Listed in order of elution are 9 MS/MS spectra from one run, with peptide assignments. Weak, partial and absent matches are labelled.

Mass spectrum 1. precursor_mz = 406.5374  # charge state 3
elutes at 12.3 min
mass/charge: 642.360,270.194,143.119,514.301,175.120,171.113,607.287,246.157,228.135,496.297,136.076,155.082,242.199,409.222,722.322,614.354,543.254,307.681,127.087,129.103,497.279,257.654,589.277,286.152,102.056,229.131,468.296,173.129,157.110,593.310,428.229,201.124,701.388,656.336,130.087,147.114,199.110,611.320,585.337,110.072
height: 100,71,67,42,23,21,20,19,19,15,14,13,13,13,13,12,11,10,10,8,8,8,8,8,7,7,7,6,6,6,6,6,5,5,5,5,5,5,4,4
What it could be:
1) RLPEDE(-18.01)SYAR - 0.60
2) RLPEDES(-18.01)YAR - 0.25
Species: Saccharomyces cerevisiae
Assignments for the first candidate: 175.120 = y1; 246.157 = y2; 409.222 = y3; 607.287 = y5; 270.194 = b2; 611.320 = b5; 157.110 = y1-H2O; 229.131 = y2-NH3; 589.277 = y5-H2O; 127.087 = b2-NH3^2; 593.310 = b5-H2O; 242.199 = a2; 102.056 = imm E; 136.076 = imm Y

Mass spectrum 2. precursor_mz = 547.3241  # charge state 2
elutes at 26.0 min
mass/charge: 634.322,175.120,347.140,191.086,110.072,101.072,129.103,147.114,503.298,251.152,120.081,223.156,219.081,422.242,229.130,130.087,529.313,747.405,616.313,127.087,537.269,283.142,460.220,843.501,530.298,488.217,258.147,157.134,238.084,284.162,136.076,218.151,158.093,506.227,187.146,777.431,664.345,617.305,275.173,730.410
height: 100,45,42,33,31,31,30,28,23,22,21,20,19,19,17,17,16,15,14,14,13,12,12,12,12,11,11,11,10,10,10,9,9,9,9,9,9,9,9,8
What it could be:
1) HLIGGADLVAK - 0.99
Mods: none
Molecular formula: C49H84N14O14
Precursor error: +4.1 ppm
Intensity explained: 26%
Species: Saccharomyces cerevisiae
Assignments: 147.114 = y1; 218.151 = y2; 730.410 = y8; 843.501 = y9; 251.152 = b2; 664.345 = b7; 777.431 = b8; 129.103 = y1-H2O; 130.087 = y1-NH3; 223.156 = a2; 110.072 = imm H

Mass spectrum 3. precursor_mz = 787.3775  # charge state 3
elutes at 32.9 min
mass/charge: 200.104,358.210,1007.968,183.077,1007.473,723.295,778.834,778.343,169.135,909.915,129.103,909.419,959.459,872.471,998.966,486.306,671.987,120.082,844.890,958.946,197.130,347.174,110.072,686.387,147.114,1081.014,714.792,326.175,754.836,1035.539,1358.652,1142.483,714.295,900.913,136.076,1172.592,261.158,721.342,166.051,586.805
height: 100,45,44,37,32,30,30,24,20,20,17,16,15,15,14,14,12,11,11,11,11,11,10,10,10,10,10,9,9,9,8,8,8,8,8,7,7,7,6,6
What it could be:
1) AQFPVETNN(+0.98)GEHYWAEKPNK - 0.85
2) AQFPVETN(+0.98)NGEHYWAEKPNK - 0.15
Mods: deamidation on N9
Molecular formula: C106H150N28O34
Precursor error: +10.1 ppm
Intensity explained: 79%
Species: Saccharomyces cerevisiae
Assignments for the first candidate: 147.114 = y1; 261.158 = y2; 358.210 = y3; 486.306 = y4; 686.387 = y6; 872.471 = y7; 1035.539 = y8; 1172.592 = y9; 586.805 = y9^2; 1358.652 = y11; 844.890 = y14^2; 909.419 = y15^2; 958.946 = y16^2; 1007.473 = y17^2; 671.987 = y17^3; 1081.014 = y18^2; 200.104 = b2; 347.174 = b3; 129.103 = y1-H2O; 900.913 = y15-NH3^2; 998.966 = y17-NH3^2; 183.077 = b2-NH3; 169.135 = internal PV-CO; 197.130 = internal PV; 326.175 = internal PVE; 110.072 = imm H; 120.082 = imm F; 136.076 = imm Y; 909.915 = y15^2+i; 1007.968 = y17^2+i

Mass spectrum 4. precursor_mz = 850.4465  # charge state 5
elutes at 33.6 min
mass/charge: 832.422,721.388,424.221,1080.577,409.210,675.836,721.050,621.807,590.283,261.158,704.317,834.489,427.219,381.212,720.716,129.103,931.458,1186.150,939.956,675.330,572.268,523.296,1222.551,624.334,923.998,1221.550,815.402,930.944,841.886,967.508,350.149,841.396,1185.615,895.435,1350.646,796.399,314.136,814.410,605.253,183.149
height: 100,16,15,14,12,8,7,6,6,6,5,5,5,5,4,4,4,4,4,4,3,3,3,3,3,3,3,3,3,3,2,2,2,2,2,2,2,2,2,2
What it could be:
1) LHDIRPPASNFNTQESAPIPESPANSPTRPQMAPKPNLK - 0.60
Assignments: 923.998 = y17^2; 967.508 = y18^2; 1080.577 = y20^2; 720.716 = y20^3; 1185.615 = y22^2; 796.399 = b14^2; 939.956 = b17^2; 895.435 = b25^3; 129.103 = y1-H2O; 930.944 = b17-H2O^2; 931.458 = b17-NH3^2; 721.050 = y20^3+i; 721.388 = y20^3+2i

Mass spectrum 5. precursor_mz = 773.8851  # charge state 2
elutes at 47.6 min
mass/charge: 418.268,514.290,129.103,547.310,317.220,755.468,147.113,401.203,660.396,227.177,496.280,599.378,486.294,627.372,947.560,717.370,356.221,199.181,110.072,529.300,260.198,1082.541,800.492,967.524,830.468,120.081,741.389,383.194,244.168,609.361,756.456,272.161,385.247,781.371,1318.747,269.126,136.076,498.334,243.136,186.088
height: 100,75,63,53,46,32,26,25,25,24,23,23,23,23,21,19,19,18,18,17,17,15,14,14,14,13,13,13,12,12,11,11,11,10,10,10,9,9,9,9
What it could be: unknown

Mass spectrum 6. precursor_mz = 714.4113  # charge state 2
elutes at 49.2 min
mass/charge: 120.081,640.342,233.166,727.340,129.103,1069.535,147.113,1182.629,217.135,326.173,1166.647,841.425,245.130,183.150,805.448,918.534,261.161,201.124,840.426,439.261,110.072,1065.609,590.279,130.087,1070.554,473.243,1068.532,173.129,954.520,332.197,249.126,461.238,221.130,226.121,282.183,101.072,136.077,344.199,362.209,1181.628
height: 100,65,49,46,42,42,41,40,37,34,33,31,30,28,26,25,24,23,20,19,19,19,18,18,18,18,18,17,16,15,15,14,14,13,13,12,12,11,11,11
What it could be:
1) IFTFLNSSEIKK isolated at M+1 - 0.80
Assignments: 147.113 = y1; 805.448 = y7; 918.534 = y8; 1065.609 = y9; 1166.647 = y10; 261.161 = b2; 362.209 = b3; 129.103 = y1-H2O; 130.087 = y1-NH3; 344.199 = b3-H2O; 233.166 = a2; 120.081 = imm F

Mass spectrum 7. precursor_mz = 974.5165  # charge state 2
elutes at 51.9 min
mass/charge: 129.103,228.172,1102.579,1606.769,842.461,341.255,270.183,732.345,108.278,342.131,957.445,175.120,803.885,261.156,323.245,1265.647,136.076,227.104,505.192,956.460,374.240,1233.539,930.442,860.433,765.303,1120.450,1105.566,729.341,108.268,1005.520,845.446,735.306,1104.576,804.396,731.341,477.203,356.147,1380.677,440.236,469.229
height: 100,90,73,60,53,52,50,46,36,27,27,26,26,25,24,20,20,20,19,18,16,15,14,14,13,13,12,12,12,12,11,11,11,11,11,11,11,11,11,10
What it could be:
1) VKIPEDYPYPEEILNK isolated at M+1 - 0.99
Mods: none
Molecular formula: C91H139N19O28
Intensity explained: 67%
Species: Saccharomyces cerevisiae
Assignments: 261.156 = y2; 374.240 = y3; 842.461 = y7; 1005.520 = y8; 1102.579 = y9; 1265.647 = y10; 1380.677 = y11; 1606.769 = y13; 803.885 = y13^2; 860.433 = y14^2; 228.172 = b2; 341.255 = b3; 845.446 = b7; 1105.566 = b9; 129.103 = y1-H2O; 323.245 = b3-H2O; 227.104 = internal PE; 342.131 = internal PED; 356.147 = internal PEE; 469.229 = internal PEEI; 505.192 = internal PEDY; 136.076 = imm Y

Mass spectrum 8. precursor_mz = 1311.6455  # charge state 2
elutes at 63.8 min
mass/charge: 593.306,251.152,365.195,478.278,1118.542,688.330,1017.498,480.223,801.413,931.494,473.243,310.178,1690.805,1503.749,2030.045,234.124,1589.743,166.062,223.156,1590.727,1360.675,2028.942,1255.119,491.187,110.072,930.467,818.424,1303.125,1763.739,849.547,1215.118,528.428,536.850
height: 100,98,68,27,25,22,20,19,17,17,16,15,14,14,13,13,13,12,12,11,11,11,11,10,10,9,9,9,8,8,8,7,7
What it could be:
1) LHNIDPQLTNDEITSELSQYYK isolated at M+1 - 0.99
Mods: none
Molecular formula: C115H177N29O41
Intensity explained: 82%
Species: Saccharomyces cerevisiae
Assignments: 310.178 = y2; 473.243 = y3; 688.330 = y5; 801.413 = y6; 930.467 = y7; 1017.498 = y8; 1118.542 = y9; 1360.675 = y11; 1589.743 = y13; 1690.805 = y14; 2028.942 = y17; 251.152 = b2; 365.195 = b3; 478.278 = b4; 593.306 = b5; 818.424 = b7; 931.494 = b8; 1503.749 = b13; 223.156 = a2; 480.223 = internal HNID; 110.072 = imm H

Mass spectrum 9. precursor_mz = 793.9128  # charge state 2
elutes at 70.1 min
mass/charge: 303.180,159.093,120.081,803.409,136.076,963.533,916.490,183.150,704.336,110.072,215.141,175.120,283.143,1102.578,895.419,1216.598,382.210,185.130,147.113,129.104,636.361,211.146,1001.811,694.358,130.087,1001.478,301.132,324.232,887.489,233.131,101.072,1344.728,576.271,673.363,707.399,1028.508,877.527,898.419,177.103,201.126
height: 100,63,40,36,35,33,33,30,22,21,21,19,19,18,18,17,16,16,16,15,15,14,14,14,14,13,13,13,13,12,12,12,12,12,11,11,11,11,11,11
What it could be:
1) IAWNWIVQSAN(+0.98)QR - 0.98
Mods: deamidation on N11
Molecular formula: C72H107N21O20
Precursor error: +6.9 ppm
Intensity explained: 41%
Species: Saccharomyces cerevisiae
Assignments: 175.120 = y1; 303.180 = y2; 576.271 = y5; 704.336 = y6; 803.409 = y7; 916.490 = y8; 1102.578 = y9; 185.130 = b2; 301.132 = internal WN; 101.072 = imm Q; 159.093 = imm W

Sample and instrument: Sample: Saccharomyces cerevisiae. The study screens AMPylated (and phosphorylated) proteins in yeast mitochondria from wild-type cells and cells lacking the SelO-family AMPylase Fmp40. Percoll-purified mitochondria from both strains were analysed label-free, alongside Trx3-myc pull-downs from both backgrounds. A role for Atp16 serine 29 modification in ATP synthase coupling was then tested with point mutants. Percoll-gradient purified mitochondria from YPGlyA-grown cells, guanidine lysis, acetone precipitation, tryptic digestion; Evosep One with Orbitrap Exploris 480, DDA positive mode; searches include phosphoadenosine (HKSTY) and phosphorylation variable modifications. Conditions of this sample: material: mitochondria; genotype: fmp40 deletion; method: Orbitrap Exploris 480, DDA positive mode. The proteins underwent trypsin digestion. Fragmentation type: HCD.